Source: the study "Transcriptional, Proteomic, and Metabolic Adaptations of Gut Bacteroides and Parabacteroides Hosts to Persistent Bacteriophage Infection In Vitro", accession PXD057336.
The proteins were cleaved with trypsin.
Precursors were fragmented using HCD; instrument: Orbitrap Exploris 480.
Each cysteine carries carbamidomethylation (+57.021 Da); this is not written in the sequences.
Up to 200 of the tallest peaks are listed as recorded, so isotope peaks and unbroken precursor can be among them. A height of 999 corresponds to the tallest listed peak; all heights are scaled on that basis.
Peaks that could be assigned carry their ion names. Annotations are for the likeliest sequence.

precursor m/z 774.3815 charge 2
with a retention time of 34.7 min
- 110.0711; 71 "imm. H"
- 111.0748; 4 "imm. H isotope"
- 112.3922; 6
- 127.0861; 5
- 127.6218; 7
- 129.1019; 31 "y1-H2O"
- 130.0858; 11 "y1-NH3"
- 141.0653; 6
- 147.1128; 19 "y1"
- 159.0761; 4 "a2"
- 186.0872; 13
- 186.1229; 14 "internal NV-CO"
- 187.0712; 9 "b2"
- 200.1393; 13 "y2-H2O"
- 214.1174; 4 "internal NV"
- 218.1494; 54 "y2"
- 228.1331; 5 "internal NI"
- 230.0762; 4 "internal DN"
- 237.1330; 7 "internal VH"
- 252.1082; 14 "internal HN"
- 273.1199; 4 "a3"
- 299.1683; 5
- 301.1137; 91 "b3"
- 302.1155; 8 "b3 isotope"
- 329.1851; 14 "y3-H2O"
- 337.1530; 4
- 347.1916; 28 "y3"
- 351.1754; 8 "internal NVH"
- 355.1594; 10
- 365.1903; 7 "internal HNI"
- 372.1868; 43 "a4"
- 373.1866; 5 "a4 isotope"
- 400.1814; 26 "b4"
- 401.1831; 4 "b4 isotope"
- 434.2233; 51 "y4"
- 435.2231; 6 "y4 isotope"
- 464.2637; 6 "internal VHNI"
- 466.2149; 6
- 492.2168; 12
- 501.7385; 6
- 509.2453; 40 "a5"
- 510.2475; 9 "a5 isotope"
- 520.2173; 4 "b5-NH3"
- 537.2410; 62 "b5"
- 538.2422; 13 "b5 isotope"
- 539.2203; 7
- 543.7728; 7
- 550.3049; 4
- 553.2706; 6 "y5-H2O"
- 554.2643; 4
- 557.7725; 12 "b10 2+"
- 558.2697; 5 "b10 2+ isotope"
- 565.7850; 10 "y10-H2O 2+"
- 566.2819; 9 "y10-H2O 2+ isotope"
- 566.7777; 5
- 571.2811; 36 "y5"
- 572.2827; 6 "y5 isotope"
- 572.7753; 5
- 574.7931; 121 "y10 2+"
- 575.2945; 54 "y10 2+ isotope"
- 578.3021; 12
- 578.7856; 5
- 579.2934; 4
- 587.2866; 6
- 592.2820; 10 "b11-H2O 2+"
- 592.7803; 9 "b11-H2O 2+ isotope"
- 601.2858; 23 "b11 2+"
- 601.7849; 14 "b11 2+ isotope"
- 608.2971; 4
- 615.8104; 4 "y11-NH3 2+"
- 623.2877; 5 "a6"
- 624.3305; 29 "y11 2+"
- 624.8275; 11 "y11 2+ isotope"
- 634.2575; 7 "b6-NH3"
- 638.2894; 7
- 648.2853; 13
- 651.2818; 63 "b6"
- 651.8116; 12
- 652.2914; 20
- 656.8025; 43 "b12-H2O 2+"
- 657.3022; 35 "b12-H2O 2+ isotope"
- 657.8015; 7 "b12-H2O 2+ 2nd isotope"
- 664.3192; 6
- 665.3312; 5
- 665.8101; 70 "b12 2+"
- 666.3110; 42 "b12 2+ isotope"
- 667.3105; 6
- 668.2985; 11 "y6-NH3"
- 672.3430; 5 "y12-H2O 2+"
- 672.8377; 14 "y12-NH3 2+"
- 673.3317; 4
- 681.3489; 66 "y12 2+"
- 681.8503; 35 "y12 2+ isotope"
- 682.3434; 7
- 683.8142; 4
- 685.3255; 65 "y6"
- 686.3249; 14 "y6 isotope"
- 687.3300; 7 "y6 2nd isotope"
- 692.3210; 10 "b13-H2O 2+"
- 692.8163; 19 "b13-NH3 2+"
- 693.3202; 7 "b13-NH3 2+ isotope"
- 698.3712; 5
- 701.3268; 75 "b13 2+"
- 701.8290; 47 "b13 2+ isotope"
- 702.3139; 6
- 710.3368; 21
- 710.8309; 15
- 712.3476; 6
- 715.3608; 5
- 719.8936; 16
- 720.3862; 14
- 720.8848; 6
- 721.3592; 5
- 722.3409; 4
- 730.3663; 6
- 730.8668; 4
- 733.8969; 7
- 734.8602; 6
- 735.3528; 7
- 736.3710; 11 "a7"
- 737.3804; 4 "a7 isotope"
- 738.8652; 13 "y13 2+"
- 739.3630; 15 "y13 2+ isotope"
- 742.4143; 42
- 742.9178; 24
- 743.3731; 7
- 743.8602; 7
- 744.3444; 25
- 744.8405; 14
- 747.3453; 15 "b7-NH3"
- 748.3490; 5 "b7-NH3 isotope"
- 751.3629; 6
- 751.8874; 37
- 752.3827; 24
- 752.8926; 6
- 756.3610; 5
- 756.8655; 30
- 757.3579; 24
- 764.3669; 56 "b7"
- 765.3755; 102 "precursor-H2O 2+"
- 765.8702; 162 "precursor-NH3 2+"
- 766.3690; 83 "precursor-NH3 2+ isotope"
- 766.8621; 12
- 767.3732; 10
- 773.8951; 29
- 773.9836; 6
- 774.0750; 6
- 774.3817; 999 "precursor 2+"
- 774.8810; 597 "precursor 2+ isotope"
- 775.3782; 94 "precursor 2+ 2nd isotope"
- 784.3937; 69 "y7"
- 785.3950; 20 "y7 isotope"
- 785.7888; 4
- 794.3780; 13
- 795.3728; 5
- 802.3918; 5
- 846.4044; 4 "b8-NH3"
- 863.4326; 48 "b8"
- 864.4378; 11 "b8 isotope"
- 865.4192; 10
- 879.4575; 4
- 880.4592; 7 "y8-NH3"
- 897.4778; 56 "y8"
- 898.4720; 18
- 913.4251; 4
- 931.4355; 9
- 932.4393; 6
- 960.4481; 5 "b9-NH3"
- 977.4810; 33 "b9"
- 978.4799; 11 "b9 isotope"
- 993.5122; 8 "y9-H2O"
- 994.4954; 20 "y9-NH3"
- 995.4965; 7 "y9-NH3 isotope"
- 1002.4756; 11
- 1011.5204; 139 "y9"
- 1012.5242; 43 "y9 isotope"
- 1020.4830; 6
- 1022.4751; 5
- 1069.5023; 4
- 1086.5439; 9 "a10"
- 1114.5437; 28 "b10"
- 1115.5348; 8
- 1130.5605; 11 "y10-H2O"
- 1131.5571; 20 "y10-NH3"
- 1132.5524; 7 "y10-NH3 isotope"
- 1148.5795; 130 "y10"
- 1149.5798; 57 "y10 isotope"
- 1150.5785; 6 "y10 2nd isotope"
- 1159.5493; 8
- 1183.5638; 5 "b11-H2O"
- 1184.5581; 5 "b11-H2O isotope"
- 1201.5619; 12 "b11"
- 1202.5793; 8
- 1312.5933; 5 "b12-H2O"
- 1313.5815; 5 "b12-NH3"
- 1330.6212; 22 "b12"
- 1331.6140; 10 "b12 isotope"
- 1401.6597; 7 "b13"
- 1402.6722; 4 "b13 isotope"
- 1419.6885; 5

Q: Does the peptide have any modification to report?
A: The answer is no.

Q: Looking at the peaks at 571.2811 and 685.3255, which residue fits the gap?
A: The spacing comes out at 114.0444. That corresponds to asparagine (N), residue mass 114.0429.

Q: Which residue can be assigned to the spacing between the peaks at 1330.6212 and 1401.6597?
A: The two peaks differ by 71.0385; this matches alanine (A), residue mass 71.0371.

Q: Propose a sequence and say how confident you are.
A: ADNVHNIVNHSEAK
Confidence: 99%
Alternative assignments: -

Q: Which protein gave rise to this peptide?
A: Long-chain-fatty-acid--CoA ligase (BT_1226, Q8A8E1, Bacteroides thetaiotaomicron), residues 90 to 103; the same sequence is also encoded elsewhere (other genes: 5).

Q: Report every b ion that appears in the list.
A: b2, b3, b4, b5, b6, b7, b8, b9, b10, b11, b12 and b13.